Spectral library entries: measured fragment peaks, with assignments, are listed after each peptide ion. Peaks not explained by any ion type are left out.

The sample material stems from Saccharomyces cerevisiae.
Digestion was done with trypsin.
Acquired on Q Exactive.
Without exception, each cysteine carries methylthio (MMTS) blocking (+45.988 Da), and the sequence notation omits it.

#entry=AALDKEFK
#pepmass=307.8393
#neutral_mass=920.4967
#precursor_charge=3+
|m/z|RelativeIntensity [%]|Ion|
|---:|---:|---:|
|84.081|21|imm K-NH3|
|86.097|100|imm L/I|
|115.086|33|a2|
|120.081|14|imm F|
|129.102|25|y1-H2O|
|130.086|11|y1-NH3|
|143.081|8|b2|
|147.112|13|y1|
|157.133|29|AL-CO internal|
|185.128|6|AL internal|
|201.123|5|LD-CO internal|
|229.117|3|LD internal|
|240.133|6|KE-H2O internal|
|244.128|5|DK internal|
|258.143|6|KE internal|
|276.171|2|y2-H2O|
|294.180|15|y2|
|333.676|2|y5 2+|
|355.161|4|DKE-H2O internal|
|357.210|1|LDK internal|
|373.171|5|DKE internal|
|390.216|6|y6 2+|
|405.212|7|y3-H2O|
|423.221|4|y3|
|425.736|4|y7 2+|
|520.238|4|DKEF internal|
|551.316|9|y4|
|648.328|1|y5-H2O|
|666.342|22|y5|
|779.419|1|y6|
Match probability: 99%

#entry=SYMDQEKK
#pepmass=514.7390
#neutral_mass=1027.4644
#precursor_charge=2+
|m/z|RelativeIntensity [%]|Ion|
|---:|---:|---:|
|84.045|2|imm E-H2O|
|84.081|15|imm K-NH3|
|101.071|2|imm Q|
|102.055|2|imm E|
|104.053|12|imm M|
|129.102|23|y1-H2O|
|130.086|3|y1-NH3|
|136.076|16|imm Y|
|147.113|10|y1|
|223.107|100|a2|
|244.092|3|DQ internal|
|251.103|14|b2|
|275.208|10|y2|
|373.134|3|DQE internal|
|375.132|3|MDQ internal|
|389.690|2|y6 2+|
|471.223|4|y7 2+|
|504.175|3|MDQE internal|
|532.313|3|y4|
|647.333|17|y5|
|778.375|46|y6|
Match probability: 99%

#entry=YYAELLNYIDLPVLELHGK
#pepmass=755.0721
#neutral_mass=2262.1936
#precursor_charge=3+
|m/z|RelativeIntensity [%]|Ion|
|---:|---:|---:|
|169.134|13|PV-CO internal|
|173.092|3|AE-CO internal|
|183.149|3|LP-CO internal|
|197.128|11|PV internal|
|199.180|25|LL-CO internal|
|200.139|3|LN-CO internal|
|201.086|16|AE internal|
|201.122|11|ID-CO internal|
|204.134|10|y2|
|207.112|8|YA-CO internal|
|211.144|3|LP internal|
|215.139|7|EL-CO internal|
|227.174|15|LL internal|
|228.133|17|LN internal|
|229.118|7|ID internal|
|235.107|10|YA internal|
|243.133|13|EL internal|
|249.159|7|YI-CO internal|
|250.119|14|NY-CO internal|
|277.154|5|YI internal|
|278.112|9|NY internal|
|299.138|84|a2|
|310.212|3|LPV internal|
|314.170|23|AEL internal|
|323.182|3|y3-H2O|
|327.133|31|b2|
|341.188|26|y3|
|364.148|9|YAE internal|
|391.197|17|LNY internal|
|398.170|11|b3|
|427.254|3|AELL internal|
|439.255|7|IDLP internal|
|446.765|12|y8 2+|
|454.276|16|y4|
|504.281|6|LLNY internal|
|506.223|9|NYID internal|
|527.207|10|b4|
|552.338|6|PVLEL internal|
|583.317|14|y5|
|612.301|7|a5|
|640.296|10|b5|
|689.399|12|PVLELH internal|
|696.403|29|y6|
|753.383|8|b6|
|795.468|14|y7|
|850.401|7|b7-NH3|
|867.422|8|b7|
|874.506|6|y8-H2O|
|892.523|100|y8|
|1005.608|22|y9|
|1013.464|3|b8-NH3|
|1030.485|8|b8|
|1120.632|48|y10|
|1233.714|27|y11|
|1258.601|5|b10|
|1396.773|10|y12|
|1510.819|10|y13|
Match probability: 99%